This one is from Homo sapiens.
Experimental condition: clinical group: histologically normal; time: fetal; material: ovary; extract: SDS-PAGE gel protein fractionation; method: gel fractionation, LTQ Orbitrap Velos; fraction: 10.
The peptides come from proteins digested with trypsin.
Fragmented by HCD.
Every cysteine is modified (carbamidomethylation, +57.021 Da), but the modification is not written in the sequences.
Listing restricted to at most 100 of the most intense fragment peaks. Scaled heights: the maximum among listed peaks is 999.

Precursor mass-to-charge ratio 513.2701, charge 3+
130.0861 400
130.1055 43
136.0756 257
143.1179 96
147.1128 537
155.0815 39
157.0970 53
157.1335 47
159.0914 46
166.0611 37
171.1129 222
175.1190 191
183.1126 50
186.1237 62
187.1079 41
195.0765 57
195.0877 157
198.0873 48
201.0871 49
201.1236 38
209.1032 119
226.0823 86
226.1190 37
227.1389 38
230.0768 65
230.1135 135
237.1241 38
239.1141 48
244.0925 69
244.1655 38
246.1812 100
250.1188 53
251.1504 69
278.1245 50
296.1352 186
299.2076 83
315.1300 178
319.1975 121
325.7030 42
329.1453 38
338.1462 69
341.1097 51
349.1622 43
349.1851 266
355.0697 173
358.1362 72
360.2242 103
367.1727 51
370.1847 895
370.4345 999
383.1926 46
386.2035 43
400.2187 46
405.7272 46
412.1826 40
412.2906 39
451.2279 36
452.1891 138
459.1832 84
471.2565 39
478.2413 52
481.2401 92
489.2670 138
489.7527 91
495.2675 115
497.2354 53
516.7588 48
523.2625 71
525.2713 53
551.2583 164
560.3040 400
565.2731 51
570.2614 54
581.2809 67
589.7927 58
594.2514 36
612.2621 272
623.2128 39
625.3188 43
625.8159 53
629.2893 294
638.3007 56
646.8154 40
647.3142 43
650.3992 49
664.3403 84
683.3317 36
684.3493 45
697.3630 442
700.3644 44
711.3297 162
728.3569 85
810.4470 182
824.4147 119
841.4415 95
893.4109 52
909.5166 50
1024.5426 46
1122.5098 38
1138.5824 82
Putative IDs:
  [+42.0106]-KTQNDVLHAENVK [99%]
Molecular formula: C65H108N20O23; Precursor mass error: -0.7 ppm; Share of listed intensity explained: 55%; Backbone bonds with an ion: 11 of 12; Species: Homo sapiens; Observed mass: 1536.788 Da
Peak identities:
147.11	y1+
246.18	y2+
360.22	y3+
489.27	y4+
560.30	y5+
697.36	y6+
349.19	y6++
810.45	y7+
405.73	y7++
909.52	y8+
1024.54	y9+
1138.58	y10+
684.35	y12++
171.11	b1+
400.22	b3+
629.29	b5+
728.36	b6+
841.44	b7+
489.75	b8++
525.27	b9++
589.79	b10++
646.82	b11++
130.09	y1-NH3+
471.26	y4-H2O+
383.19	b3-NH3+
497.24	b4-NH3+
612.26	b5-NH3+
711.33	b6-NH3+
824.41	b7-NH3+
481.24	b8-NH3++
516.76	b9-NH3++
581.28	b10-NH3++
638.30	b11-NH3++
143.12	a1+
244.17	a2+
700.36	a6+
201.09	AE internal
209.10	HA internal
226.08	EN-H2O internal
230.08	ND internal
230.11	TQ internal
244.09	EN internal
251.15	LH internal
315.13	AEN internal
329.15	NDV internal
338.15	HAE internal
358.14	QND internal
451.23	LHAE internal
452.19	HAEN internal
459.18	TQND internal
647.31	b11++ 13C